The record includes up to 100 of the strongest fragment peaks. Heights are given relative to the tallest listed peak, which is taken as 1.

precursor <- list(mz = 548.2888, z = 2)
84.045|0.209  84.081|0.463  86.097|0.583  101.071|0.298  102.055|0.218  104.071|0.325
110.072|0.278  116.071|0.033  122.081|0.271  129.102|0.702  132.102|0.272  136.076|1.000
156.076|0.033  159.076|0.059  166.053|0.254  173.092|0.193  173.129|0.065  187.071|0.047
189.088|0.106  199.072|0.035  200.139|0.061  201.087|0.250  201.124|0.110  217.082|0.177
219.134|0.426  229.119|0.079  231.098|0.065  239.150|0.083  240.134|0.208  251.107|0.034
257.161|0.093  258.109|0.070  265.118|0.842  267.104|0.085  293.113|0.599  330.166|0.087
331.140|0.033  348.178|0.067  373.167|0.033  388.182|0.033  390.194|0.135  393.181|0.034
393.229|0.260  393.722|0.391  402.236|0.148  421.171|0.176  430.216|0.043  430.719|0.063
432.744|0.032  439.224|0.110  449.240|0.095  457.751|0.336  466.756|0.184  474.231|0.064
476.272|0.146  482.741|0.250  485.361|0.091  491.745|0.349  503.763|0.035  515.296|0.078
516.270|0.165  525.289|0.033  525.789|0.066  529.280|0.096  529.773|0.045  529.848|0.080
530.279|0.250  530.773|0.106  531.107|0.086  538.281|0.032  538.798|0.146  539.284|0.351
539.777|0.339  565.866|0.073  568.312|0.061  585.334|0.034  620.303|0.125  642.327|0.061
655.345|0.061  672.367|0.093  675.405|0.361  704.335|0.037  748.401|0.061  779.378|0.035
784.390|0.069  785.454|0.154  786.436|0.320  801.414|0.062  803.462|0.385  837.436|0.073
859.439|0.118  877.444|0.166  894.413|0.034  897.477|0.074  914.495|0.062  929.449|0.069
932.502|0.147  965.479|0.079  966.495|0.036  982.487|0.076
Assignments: 132.10 = y1 +L; 219.13 = y2 +S; 348.18 = y3 +E; 476.27 = y4 +K; 675.41 = y6 +KA; 803.46 = y7 +Q; 402.24 = y7 2+; 932.50 = y8 +E; 466.76 = y8 2+; 293.11 = b2 +YE; 421.17 = b3 +Q; 620.30 = b5 +KA; 748.40 = b6 +K; 877.44 = b7 +E; 439.22 = b7 2+; 482.74 = b8 2+ +S; 201.12 = y2-H2O; 330.17 = y3-H2O; 530.28 = y5-NH3; 785.45 = y7-H2O; 786.44 = y7-NH3; 393.23 = y7-H2O 2+; 393.72 = y7-NH3 2+; 914.50 = y8-H2O; 457.75 = y8-H2O 2+; 430.22 = b7-H2O 2+; 474.23 = b8-NH3 2+; 265.12 = a2; 393.18 = a3; 539.28 = parent-H2O 2+; 539.78 = parent-NH3 2+; 189.09 = internal ES-CO; 199.07 = internal ES-H2O; 200.14 = internal KA; 217.08 = internal ES; 257.16 = internal QK; 258.11 = internal EQ; 84.05 = immonium E-H2O; 84.08 = immonium K-NH3; 86.10 = immonium L/I; 101.07 = immonium Q; 102.06 = immonium E; 136.08 = immonium Y
Candidate: YEQKAKESL [99%]
Theoretical neutral mass: 1094.5608 Da; Mass error: +2.1 ppm; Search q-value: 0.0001; Precursor neutral mass: 1094.563 Da; Order taken from the database: K4-A5

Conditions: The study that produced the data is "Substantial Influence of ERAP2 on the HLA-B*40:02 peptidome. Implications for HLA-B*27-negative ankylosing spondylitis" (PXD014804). In terms of species, the sample is from Homo sapiens. Sample details: strain: HMy2.C1R transfected with HLA-B*40:02; material: B lymphoblastoid cells; extract: HLA class I-bound peptides (W6/32 immunoaffinity, acid elution). No protease step here; the peptides were measured undigested. Fragmentation: HCD; instrument: Q Exactive.